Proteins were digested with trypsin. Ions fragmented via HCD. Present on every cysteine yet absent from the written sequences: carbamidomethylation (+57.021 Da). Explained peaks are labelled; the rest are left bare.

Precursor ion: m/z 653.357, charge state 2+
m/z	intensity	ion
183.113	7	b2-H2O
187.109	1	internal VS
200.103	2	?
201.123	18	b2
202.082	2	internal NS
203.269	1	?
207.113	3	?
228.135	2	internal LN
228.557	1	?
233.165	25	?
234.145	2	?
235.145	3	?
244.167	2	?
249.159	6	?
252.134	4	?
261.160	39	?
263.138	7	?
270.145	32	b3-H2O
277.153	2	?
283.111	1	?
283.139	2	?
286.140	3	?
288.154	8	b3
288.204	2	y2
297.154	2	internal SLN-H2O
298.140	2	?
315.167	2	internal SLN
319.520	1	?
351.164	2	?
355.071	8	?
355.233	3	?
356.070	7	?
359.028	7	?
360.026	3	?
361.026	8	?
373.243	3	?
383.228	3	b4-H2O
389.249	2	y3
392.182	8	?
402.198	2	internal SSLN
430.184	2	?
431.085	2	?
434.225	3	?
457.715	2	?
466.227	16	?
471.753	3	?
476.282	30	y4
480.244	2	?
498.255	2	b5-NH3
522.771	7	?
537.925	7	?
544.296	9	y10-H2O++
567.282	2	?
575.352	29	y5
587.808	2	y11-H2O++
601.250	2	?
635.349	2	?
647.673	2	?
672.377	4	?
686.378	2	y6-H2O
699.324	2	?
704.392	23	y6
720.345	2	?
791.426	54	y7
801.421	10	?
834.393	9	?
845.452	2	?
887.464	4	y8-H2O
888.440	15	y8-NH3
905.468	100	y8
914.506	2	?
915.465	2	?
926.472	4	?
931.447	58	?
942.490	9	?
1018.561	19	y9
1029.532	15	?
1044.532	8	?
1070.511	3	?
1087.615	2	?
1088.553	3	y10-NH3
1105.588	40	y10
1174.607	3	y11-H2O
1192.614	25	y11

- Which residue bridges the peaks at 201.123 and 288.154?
  Taking the difference yields 87.031, in agreement with serine (S), residue mass 87.032.

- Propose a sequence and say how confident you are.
  #1 LSSLNSEVSTLR [99%]